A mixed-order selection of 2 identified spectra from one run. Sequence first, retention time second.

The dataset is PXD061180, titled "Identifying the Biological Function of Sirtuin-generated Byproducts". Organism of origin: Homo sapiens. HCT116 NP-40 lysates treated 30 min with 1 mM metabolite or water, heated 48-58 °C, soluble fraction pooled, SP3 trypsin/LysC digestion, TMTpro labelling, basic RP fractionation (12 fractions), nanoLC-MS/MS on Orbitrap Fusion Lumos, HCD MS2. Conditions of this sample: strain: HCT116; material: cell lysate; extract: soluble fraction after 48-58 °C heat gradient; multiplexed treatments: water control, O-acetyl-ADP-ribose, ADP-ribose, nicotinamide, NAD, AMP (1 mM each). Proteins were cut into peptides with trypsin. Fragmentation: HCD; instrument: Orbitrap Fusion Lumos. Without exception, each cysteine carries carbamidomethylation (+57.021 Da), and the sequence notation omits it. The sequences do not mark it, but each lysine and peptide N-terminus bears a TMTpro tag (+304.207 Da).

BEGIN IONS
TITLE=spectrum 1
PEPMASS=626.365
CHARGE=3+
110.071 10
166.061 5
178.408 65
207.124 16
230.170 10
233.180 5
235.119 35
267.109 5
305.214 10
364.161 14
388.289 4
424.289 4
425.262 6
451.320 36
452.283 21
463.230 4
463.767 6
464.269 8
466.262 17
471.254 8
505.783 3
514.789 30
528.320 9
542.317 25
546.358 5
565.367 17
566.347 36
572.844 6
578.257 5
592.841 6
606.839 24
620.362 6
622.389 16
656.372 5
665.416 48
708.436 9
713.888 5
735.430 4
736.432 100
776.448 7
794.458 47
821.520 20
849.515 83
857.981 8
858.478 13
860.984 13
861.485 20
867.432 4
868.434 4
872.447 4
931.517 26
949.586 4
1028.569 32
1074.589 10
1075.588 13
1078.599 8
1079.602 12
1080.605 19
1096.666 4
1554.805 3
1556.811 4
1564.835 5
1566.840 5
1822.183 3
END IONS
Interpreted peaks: y1 +K at 451.32 | y2 +D at 566.35 | y3 +V at 665.42 | y4 +E at 794.46 | y5 +H at 931.52 | y5++ at 466.26 | y6 +P at 1028.57 | y6++ at 514.79 | b1 +F at 452.28 | b2 +I at 565.37 | b3 +G at 622.39 | b4 +N at 736.43 | b5 +L at 849.52 | b7++ +PH at 542.32 | b8++ +E at 606.84 | b9++ +V at 656.37 | b10++ +D at 713.89 | y4-H2O at 776.45 | y6-H2O++ at 505.78 | a1 at 424.29 | a4 at 708.44 | a5 at 821.52 | precursor-H2O+++ at 620.36 | int PH-CO at 207.12 | int PH at 235.12 | int HE at 267.11 | int PHE at 364.16 | int PHEV at 463.23 | int PHEVD at 578.26 | H immonium at 110.07 | tag ion at 305.21
Candidate: FIGNLPHEVDK (99%)
Eluted at 48.4 min

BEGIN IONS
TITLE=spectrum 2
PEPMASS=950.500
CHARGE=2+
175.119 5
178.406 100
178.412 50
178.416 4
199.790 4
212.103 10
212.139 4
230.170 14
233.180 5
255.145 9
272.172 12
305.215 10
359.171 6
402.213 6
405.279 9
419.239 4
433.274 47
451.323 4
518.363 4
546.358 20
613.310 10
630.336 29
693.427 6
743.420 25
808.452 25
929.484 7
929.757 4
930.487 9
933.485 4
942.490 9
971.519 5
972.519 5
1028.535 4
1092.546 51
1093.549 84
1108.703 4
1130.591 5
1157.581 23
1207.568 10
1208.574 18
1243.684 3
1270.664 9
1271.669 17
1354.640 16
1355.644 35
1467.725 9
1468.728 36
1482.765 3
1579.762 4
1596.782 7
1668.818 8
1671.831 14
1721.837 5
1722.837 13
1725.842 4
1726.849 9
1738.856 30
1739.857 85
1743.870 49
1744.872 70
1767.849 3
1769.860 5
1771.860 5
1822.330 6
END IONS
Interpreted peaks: y1 +R at 175.12 | y2 +P at 272.17 | y3 +F at 419.24 | y5 +PN at 630.34 | y6 +I at 743.42 | y8 +GE at 929.48 | y9 +Y at 1092.55 | y10 +D at 1207.57 | y11 +F at 1354.64 | y12 +I at 1467.73 | b1 +Q at 433.27 | b2 +I at 546.36 | b3 +F at 693.43 | b4 +D at 808.45 | b5 +Y at 971.52 | b6 +G at 1028.54 | b7 +E at 1157.58 | b8 +I at 1270.66 | y2-NH3 at 255.15 | y3-NH3 at 402.21 | y5-NH3 at 613.31 | a1 at 405.28 | a2 at 518.36 | int PNF at 359.17 | tag ion at 305.22 | b5 isotope at 972.52
Candidate: QIFDYGEIPNFPR (99%)
Eluted at 78.2 min